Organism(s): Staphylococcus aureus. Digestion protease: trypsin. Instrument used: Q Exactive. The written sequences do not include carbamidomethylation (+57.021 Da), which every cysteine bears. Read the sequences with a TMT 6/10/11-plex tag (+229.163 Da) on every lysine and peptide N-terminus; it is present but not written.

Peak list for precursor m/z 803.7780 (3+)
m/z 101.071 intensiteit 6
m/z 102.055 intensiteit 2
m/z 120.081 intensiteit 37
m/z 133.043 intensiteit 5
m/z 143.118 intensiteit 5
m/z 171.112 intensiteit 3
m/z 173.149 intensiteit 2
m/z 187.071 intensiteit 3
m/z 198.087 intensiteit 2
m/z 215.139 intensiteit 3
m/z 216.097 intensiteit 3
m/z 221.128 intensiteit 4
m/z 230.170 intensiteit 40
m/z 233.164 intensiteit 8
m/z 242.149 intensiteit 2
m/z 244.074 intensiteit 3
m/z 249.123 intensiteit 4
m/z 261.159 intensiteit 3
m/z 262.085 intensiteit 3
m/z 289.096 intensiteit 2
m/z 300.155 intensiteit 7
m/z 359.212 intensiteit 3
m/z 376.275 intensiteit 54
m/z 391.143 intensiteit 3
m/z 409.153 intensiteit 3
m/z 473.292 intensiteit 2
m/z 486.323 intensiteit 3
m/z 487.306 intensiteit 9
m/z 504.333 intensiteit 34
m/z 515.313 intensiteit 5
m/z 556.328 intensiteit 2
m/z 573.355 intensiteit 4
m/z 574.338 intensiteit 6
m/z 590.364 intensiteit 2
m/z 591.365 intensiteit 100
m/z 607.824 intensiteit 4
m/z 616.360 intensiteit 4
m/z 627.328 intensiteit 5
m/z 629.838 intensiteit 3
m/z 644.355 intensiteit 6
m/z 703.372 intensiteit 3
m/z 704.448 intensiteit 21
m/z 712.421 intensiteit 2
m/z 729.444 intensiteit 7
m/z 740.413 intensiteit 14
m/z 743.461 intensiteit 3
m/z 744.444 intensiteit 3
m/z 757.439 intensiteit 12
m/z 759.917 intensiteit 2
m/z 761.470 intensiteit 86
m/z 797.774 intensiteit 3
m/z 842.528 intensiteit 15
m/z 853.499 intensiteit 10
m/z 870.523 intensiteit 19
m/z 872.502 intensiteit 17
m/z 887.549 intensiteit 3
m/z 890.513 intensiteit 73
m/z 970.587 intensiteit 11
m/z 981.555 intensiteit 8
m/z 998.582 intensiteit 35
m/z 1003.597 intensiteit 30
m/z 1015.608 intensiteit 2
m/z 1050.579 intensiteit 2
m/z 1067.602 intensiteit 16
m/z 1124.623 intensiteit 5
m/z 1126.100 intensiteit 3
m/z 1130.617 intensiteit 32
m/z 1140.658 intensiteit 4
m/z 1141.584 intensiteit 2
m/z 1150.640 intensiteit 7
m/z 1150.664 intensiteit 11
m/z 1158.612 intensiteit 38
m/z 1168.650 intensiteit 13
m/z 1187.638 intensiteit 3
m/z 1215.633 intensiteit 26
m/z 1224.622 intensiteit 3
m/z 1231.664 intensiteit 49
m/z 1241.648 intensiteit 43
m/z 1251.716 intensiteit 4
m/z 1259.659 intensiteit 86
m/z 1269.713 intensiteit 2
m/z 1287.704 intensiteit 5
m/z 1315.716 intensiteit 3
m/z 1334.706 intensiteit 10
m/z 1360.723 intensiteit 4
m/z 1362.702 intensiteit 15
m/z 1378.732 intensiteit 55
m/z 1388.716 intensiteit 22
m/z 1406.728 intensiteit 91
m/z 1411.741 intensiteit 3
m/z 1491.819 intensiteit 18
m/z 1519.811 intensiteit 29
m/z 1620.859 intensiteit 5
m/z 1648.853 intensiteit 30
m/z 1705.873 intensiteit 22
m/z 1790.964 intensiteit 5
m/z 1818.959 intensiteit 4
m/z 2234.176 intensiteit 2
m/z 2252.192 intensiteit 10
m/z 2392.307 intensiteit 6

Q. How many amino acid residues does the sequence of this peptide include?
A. 16 amino acid residues.

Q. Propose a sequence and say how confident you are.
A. EREIIQCTFIEGLSQK
Match confidence: 99%
Runners-up: none in contention

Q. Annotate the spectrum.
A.
101.07  immonium Q
102.06  immonium E
120.08  immonium F
133.04  immonium C(cam)
143.12  GL-CO internal
171.11  GL internal
187.07  EG internal
198.09  SQ-H2O internal
216.10  SQ internal
221.13  TF-CO internal
230.17  tag ion
233.16  FI-CO internal
242.15  IQ internal
244.07  CT-H2O internal
249.12  TF internal
261.16  FI internal
262.09  CT internal
289.10  QC internal
300.16  IEG internal
359.21  b1
376.28  y1
391.14  CTF-H2O internal
409.15  CTF internal
486.32  y2-H2O
487.31  y2-NH3
504.33  y2
515.31  b2
573.36  y3-H2O
574.34  y3-NH3
591.37  y3
616.36  a3
627.33  b3-NH3
644.36  b3
704.45  y4
729.44  a4
740.41  b4-NH3
743.46  y5-H2O
744.44  y5-NH3
757.44  b4
761.47  y5
797.77  parent-H2O³⁺
842.53  a5
853.50  b5-NH3
870.52  b5
872.50  y6-H2O
890.51  y6
970.59  a6
981.56  b6-NH3
998.58  b6
1003.60  y7
1130.62  a7
1141.58  b7-NH3
1150.66  y8
1158.61  b7
1231.66  a8
1241.65  b8-H2O
1251.72  y9
1259.66  b8
1378.73  a9
1388.72  b9-H2O
1406.73  b9
1411.74  y10
1491.82  a10
1519.81  b10
1620.86  a11
1648.85  b11
1705.87  b12
1790.96  a13
1818.96  b13

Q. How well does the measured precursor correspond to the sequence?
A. The mass error is -0.7 ppm, as the calculated m/z is 803.7786.